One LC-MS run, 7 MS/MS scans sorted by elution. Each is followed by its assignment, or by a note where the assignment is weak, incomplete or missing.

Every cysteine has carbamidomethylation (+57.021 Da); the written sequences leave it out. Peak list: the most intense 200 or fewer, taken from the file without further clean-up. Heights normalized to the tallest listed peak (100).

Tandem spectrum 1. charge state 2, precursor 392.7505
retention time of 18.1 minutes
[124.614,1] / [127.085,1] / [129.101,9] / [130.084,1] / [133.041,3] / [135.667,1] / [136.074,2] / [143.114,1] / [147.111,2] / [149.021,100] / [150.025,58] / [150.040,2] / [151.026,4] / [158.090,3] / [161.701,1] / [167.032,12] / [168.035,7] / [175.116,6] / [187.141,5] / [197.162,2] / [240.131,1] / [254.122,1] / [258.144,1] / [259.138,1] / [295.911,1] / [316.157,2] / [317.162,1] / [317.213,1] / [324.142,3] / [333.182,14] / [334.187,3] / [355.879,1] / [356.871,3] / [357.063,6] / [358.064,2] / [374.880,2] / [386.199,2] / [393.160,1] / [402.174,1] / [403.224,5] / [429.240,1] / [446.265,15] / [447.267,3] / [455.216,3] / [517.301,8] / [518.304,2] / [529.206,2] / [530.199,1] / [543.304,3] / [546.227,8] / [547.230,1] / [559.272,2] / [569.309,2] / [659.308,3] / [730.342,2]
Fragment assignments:
* 147.111 = y1
* 317.213 = y3
* 446.265 = y4
* 543.304 = y5
* 129.101 = y1-H2O
* 130.084 = y1-NH3
* 429.240 = y4-NH3
* 447.267 = y4 isotope
Sequences that fit:
  KLPEIGK, probability 90%
Chemical formula: C36H65N9O10; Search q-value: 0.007

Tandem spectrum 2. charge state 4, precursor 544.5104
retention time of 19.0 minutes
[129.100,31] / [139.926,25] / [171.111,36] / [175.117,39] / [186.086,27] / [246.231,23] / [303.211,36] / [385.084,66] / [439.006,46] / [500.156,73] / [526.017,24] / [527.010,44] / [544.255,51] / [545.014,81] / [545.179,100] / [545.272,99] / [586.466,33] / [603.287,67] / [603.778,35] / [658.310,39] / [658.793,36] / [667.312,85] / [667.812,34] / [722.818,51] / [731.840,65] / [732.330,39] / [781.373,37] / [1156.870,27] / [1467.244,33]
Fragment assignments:
* 175.117 = y1
* 303.211 = y2
* 603.287 = y9(2+)
* 667.312 = y10(2+)
* 731.840 = y11(2+)
* 781.373 = y12(2+)
* 171.111 = b2
* 658.310 = y10-H2O(2+)
* 658.793 = y10-NH3(2+)
* 722.818 = y11-H2O(2+)
* 667.812 = y10(2+) isotope
Sequences that fit:
  VAEEGQVEQTEEEREEKR, probability 90%
Chemical formula: C87H143N27O38; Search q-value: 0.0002

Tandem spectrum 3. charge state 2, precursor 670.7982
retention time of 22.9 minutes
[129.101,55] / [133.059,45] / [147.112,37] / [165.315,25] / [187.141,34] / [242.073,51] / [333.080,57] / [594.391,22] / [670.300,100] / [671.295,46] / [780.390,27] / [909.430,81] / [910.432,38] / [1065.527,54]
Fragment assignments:
* 147.112 = y1
* 780.390 = y7
* 909.430 = y8
* 1065.527 = y10
* 333.080 = b3
* 129.101 = y1-H2O
* 910.432 = y8 isotope
Sequences that fit:
  DCGVESFGADRK, probability 90%
Chemical formula: C54H85N17O21S; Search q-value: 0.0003

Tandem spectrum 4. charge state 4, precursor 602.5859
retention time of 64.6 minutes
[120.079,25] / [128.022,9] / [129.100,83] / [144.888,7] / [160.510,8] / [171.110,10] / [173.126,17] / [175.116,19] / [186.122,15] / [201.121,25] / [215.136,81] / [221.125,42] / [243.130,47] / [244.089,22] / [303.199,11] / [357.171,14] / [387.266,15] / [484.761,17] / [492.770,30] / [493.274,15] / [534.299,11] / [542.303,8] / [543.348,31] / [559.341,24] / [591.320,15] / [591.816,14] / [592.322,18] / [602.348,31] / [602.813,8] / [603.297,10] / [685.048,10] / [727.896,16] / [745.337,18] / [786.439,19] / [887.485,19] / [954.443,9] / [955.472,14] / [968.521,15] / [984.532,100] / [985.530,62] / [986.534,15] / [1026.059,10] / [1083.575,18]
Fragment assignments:
* 175.116 = y1
* 387.266 = y3
* 543.348 = y5
* 786.439 = y7
* 887.485 = y8
* 984.532 = y9
* 492.770 = y9(2+)
* 542.303 = y10(2+)
* 1026.059 = y18(2+)
* 243.130 = b2
* 357.171 = b3
* 968.521 = y17-H2O(2+)
* 215.136 = a2
* 244.089 = internal-EN
* 493.274 = y9(2+) isotope
* 985.530 = y9 isotope
* 986.534 = y9 2nd isotope
Sequences that fit:
  LENPALRECLKVPTNEGVLVR, probability 90%
Chemical formula: C104H179N31O32S; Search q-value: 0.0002

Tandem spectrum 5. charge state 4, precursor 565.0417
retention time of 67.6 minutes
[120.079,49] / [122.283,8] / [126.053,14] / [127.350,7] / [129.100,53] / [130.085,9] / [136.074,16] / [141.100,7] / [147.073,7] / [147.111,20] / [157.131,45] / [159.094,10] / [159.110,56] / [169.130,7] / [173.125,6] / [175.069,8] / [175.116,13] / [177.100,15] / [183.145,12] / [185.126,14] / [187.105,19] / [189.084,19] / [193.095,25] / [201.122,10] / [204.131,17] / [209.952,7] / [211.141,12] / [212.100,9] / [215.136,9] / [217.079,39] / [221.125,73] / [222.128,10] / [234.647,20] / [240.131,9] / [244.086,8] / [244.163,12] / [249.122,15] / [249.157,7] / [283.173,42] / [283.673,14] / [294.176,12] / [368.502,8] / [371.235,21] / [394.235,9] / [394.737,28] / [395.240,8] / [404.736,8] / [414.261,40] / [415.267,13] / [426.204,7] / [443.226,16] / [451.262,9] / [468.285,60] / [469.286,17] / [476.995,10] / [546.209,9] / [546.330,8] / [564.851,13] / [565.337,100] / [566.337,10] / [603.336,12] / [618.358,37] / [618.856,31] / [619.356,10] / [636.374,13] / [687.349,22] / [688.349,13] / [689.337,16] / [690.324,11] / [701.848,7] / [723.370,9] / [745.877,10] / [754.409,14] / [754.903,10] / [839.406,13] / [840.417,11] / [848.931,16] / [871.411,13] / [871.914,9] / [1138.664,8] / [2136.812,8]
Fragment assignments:
* 175.116 = y1
* 371.235 = y3
* 468.285 = y4
* 234.647 = y4(2+)
* 283.173 = y5(2+)
* 636.374 = y6
* 175.069 = b2
* 451.262 = y4-NH3
* 244.086 = b3-H2O
* 147.073 = a2
* 294.176 = internal-PPV
* 120.079 = F immonium
* 283.673 = y5(2+) isotope
* 469.286 = y4 isotope
Sequences that fit:
  SSSPEKEKFEIDLMAPPPVR, probability 90%
Chemical formula: C100H161N25O32S; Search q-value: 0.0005

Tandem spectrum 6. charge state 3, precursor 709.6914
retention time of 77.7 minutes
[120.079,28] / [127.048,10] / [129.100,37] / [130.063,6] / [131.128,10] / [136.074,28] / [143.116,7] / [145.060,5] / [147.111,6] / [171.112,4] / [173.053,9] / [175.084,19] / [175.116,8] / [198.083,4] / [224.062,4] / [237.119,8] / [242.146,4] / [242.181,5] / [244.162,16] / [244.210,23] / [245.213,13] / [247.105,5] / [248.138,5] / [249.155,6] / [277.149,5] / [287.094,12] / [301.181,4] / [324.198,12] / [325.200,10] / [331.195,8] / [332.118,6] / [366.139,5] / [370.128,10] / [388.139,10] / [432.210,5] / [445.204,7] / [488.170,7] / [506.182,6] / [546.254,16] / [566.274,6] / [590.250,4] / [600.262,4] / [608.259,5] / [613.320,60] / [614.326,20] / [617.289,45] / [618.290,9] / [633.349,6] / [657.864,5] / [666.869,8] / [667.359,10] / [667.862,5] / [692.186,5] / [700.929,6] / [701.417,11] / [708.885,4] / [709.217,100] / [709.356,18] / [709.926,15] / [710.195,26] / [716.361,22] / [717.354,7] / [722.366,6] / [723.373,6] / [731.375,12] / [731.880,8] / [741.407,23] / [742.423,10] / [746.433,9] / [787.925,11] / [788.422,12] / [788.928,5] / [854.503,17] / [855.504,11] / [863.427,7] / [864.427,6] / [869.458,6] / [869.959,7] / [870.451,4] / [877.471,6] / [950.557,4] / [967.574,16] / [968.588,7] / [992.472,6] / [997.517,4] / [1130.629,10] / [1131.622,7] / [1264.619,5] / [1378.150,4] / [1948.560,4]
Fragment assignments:
* 175.116 = y1
* 432.210 = y3
* 546.254 = y4
* 617.289 = y5
* 716.361 = y6
* 863.427 = y7
* 992.472 = y8
* 242.181 = b2
* 633.349 = b5
* 746.433 = b6
* 877.471 = b7
* 600.262 = y5-NH3
* 120.079 = F immonium
* 136.074 = Y immonium
* 618.290 = y5 isotope
* 864.427 = y7 isotope
Sequences that fit:
  IKDYLLMEEEFVANQER, probability 90%
Chemical formula: C94H147N23O31S; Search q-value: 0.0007

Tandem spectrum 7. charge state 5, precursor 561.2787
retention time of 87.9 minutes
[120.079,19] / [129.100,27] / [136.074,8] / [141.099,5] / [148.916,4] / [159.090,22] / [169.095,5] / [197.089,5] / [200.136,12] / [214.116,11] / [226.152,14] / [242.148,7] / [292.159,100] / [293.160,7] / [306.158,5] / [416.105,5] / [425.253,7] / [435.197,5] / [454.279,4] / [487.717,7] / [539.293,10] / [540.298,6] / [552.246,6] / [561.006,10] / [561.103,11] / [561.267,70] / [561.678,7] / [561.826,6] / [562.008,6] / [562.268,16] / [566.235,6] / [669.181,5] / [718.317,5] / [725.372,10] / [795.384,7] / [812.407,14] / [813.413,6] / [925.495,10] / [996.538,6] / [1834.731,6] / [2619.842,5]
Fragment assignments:
* 425.253 = y3
* 539.293 = y4
* 725.372 = y5
* 812.407 = y6
* 925.495 = y7
* 996.538 = y8
* 214.116 = b2
* 795.384 = y6-NH3
* 197.089 = b2-NH3
* 561.267 = precursor(5+)
* 120.079 = F immonium
* 136.074 = Y immonium
* 159.090 = W immonium
* 540.298 = y4 isotope
* 813.413 = y6 isotope
Sequences that fit:
  VNLWFDPSRDFHEYAISWNHLR, probability 60%

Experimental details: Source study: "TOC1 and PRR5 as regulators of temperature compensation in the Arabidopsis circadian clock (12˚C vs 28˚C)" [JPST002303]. The sample comes from Arabidopsis thaliana. Digestion of the proteins employed trypsin. Mass spectrometer Orbitrap Exploris 480, fragmentation HCD.